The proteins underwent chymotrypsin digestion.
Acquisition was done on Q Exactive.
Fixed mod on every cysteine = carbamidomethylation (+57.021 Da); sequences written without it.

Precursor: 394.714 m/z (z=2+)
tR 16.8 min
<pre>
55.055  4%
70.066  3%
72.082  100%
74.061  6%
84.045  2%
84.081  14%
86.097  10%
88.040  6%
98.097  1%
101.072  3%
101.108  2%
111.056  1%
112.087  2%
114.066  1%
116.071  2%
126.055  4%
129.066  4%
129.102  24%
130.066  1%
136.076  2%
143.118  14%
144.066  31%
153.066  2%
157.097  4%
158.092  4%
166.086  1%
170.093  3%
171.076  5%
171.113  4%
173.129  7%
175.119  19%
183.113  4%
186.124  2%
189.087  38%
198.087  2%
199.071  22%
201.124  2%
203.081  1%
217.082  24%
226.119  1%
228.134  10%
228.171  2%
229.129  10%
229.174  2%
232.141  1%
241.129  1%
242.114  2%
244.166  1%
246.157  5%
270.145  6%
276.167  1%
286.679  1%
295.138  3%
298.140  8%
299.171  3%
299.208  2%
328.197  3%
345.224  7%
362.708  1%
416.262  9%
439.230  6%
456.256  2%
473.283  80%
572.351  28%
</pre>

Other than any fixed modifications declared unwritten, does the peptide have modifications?
No, none.

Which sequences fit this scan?
DTVGAVAR, 0.90

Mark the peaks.
72.08 = imm V, 74.06 = imm T, 88.04 = a1, 101.07 = GA-CO internal, 112.09 = imm R-NH3, 129.07 = GA internal, 129.10 = VG-CO internal, 143.12 = AV-CO internal, 157.10 = VG internal, 158.09 = y1-NH3, 171.11 = AV internal, 173.13 = TV-CO internal, 175.12 = y1, 183.11 = TV-H2O internal, 189.09 = a2, 199.07 = b2-H2O, 201.12 = TV internal, 217.08 = b2, 228.13 = VGA internal, 229.13 = y2-NH3, 246.16 = y2, 286.68 = y6++, 298.14 = b3-H2O, 299.17 = GAVA internal, 328.20 = y3-NH3, 345.22 = y3, 416.26 = y4, 456.26 = y5-NH3, 473.28 = y5, 572.35 = y6

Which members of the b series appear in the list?
b2.

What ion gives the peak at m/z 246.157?
The ion y2 accounts for m/z 246.157: the last 2 residues (AR), charge 1+.